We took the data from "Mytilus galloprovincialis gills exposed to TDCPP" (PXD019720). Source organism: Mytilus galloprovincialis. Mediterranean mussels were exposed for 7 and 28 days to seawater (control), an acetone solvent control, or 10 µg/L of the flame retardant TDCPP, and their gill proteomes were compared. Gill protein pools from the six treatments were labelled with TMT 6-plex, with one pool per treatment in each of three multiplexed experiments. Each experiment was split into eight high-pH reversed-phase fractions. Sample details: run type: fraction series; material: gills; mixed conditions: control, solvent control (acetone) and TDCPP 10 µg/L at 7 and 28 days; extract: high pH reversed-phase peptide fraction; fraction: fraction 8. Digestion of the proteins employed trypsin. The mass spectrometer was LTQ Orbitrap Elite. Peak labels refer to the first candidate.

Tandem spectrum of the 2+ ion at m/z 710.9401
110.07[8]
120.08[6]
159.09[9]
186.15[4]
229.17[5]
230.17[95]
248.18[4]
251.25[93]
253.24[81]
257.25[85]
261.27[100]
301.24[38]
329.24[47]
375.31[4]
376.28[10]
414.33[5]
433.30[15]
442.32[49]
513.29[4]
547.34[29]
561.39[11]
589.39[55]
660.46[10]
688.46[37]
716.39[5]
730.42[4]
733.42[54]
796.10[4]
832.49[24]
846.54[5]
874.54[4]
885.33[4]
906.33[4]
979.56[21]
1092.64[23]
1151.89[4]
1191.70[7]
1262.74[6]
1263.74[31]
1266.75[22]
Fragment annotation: y1+ +K(+229.16) (376.28); y2+ +G (433.30); y3+ +N (547.34); y4+ +W (733.42); y5+ +V (832.49); y6+ +F (979.56); y7+ +L (1092.64); b1+ +(+229.16)-V (329.24); b2+ +L (442.32); b3+ +F (589.39); b4+ +V (688.46); b5+ +W (874.54); y4-NH3+ (716.39); a1+ (301.24); a2+ (414.33); a3+ (561.39); a4+ (660.46); a5+ (846.54); imm(F) (120.08); imm(W) (159.09); intact tag (230.17)
Sequences that fit:
#1 (+229.16)-VLFVWNGK(+229.16) | firm
Elemental formula: C64[13C]8H111N13[15N]2O14
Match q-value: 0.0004